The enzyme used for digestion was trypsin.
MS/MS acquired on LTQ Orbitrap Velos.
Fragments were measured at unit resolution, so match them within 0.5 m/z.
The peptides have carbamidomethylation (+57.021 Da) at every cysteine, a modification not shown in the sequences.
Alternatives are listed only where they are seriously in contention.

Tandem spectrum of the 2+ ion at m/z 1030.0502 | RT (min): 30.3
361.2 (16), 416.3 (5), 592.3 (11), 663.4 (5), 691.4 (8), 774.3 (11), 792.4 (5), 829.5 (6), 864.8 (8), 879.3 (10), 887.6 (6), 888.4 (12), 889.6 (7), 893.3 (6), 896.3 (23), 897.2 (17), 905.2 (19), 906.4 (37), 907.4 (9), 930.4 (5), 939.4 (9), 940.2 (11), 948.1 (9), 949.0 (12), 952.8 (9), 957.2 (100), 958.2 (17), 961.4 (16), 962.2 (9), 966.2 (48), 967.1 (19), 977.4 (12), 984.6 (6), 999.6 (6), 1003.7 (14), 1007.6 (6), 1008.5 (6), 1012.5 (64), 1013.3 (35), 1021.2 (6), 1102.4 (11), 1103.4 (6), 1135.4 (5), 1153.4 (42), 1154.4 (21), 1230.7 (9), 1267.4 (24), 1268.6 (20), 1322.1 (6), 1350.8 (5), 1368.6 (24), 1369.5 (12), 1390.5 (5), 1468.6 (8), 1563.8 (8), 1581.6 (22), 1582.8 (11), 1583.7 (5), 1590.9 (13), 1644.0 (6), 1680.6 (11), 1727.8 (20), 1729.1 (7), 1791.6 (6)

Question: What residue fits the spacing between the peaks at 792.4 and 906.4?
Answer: Here the gap is 114.0, a match for asparagine (N) with its residue mass of 114.0.

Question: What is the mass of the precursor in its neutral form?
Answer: Mass (neutral) 2058.086 Da, computed as (m/z − 1.00728) × 2.

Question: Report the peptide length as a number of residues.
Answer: Residue count: 18.

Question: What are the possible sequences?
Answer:
1. HLQVNVTNPVQCSLHGKK, confident

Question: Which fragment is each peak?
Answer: 957.2: y8 or b17^2, 1153.4: y10, 906.4: b8, 1267.4: y11, 1368.6: y12, 1581.6: y14, 1154.4: y10+i, 1727.8: b15, 1268.6: y11+i, 905.2: y16^2, 361.2: b3-H2O, 961.4: y17^2, 1590.9: b14, 888.4: b8-H2O, 1369.5: y12+i, 1680.6: y15, 592.3: b5, 774.3: b7-H2O, 940.2: y8-NH3, 1582.8: y14+i, 1102.4: b10, 1230.7: b11, 907.4: b8+i, 939.4: y8-H2O, 1563.8: y14-H2O, 691.4: b6, 1103.4: b10+i, 829.5: y7, 663.4: a6, 1390.5: b12, 792.4: b7, 1135.4: y10-H2O

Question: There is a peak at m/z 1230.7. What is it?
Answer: Ion: b11. m/z: 1230.7. Corresponds to the first 11 residues (HLQVNVTNPVQ), charge 1+.

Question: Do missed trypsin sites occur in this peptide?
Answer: Yes, 1: after K17.